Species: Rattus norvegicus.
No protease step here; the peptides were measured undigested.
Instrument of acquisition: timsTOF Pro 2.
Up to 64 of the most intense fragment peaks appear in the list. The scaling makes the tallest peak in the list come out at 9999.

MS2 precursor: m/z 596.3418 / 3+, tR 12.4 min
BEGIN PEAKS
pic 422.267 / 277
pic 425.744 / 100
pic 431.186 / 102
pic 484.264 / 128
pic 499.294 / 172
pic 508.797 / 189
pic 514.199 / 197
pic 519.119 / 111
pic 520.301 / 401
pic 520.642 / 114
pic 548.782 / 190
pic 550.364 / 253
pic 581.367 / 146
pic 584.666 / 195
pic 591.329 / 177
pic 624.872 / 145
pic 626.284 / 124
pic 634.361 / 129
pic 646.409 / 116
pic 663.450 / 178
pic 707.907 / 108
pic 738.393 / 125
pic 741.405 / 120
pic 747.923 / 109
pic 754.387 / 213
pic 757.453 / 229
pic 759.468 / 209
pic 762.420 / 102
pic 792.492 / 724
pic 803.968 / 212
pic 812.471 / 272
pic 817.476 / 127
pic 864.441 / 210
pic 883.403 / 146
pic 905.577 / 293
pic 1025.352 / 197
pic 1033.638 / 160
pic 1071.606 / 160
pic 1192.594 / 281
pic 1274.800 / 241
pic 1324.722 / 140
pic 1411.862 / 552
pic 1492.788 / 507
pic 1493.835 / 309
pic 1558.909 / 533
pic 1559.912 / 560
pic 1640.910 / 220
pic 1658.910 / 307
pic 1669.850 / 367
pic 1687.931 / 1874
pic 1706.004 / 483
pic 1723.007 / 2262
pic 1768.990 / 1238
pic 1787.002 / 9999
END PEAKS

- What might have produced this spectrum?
  VEM(+15.99)HLKQIEIKKFK
Certainty: 0.99

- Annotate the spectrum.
  m/z 422.27: y3+
m/z 508.80: y8-NH3++
m/z 520.30: y12+++
m/z 520.64: y12+++ isotope
m/z 550.36: y4+
m/z 581.37: y9++
m/z 626.28: b5+
m/z 646.41: y5-NH3+
m/z 663.45: y5+
m/z 754.39: b6+
m/z 792.49: y6+
m/z 864.44: b7-H2O+
m/z 905.58: y7+
m/z 1033.64: y8+
m/z 1274.80: y10+
m/z 1411.86: y11+
m/z 1493.84: b12+
m/z 1558.91: y12+
m/z 1559.91: y12+ isotope
m/z 1640.91: b13+
m/z 1687.93: y13+
m/z 1787.00: precursor+